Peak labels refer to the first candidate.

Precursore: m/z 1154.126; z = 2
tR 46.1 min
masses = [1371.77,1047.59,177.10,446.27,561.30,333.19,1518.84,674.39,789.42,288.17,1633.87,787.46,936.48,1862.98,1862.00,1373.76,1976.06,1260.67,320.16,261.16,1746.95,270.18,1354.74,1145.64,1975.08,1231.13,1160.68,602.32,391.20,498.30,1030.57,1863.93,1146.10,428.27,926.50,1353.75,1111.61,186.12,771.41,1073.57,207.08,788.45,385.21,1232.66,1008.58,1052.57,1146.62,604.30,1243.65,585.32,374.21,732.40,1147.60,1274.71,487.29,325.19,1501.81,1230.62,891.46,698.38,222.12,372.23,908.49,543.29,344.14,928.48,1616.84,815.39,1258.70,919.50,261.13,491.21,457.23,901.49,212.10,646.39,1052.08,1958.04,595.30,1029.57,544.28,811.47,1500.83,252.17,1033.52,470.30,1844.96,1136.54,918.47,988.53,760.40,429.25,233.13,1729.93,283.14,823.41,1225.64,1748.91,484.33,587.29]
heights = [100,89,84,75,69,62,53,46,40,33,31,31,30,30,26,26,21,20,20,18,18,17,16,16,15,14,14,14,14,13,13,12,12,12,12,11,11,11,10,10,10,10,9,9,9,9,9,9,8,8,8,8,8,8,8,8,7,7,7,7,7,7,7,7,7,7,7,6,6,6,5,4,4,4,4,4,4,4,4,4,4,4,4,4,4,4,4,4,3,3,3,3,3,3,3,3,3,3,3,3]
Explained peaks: 177.10: a1+, 186.12: GK internal, 212.10: PN internal, 233.13: PY-CO internal, 261.13: PY internal, 261.16: y2+, 325.19: PNL internal, 333.19: b2+, 344.14: DLD internal, 372.23: y3-NH3+, 374.21: LPY internal, 428.27: b3-H2O+, 429.25: b3-NH3+, 446.27: b3+, 457.23: LDLD internal, 470.30: KLDL internal, 487.29: LPYL internal, 491.21: DLDF internal, 543.29: b4-H2O+, 544.28: b4-NH3+, 561.30: b4+, 602.32: PYLLD internal, 646.39: a5+, 674.39: b5+, 698.38: PNLPYL internal, 771.41: b6-H2O+, 787.46: y7+, 789.42: b6+, 908.49: a7+, 918.47: b7-H2O+, 936.48: b7+, 1029.57: y9-H2O+, 1030.57: y9-NH3+, 1047.59: y9+, 1052.08: y18++, 1160.68: y10+, 1243.65: b10-NH3+, 1260.67: b10+, 1274.71: y11+, 1353.75: y12-H2O+, 1354.74: y12-NH3+, 1371.77: y12+, 1500.83: y13-H2O+, 1501.81: y13-NH3+, 1518.84: y13+, 1616.84: b13-NH3+, 1633.87: b13+, 1729.93: b14-NH3+, 1746.95: b14+, 1844.96: b15-NH3+, 1862.00: b15+, 1958.04: y17-NH3+, 1975.08: y17+
Sequence: (+57.02)-FKLDLDFPNLPYLLDGKNK
Match confidence: 85%
Competing matches: something else (15%)
Mods: carbamidomethylation on the N-terminus
Theoretical neutral mass: 2306.2311 Da
Bond coverage: 15 of 18
Organism: Homo sapiens
Residues the ladder does not order: P11-Y12, G16-K17, N18-K19

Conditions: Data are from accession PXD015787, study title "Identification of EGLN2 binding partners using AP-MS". Biological source: Homo sapiens. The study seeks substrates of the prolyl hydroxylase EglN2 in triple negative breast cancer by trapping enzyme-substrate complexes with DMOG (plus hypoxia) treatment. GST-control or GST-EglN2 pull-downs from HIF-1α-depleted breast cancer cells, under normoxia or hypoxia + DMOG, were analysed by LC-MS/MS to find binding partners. Sample details: material: cell lysate GST pull-down; extract: GST affinity purification, tryptic peptides. The enzyme used for digestion was trypsin. These are HCD spectra acquired on Q Exactive.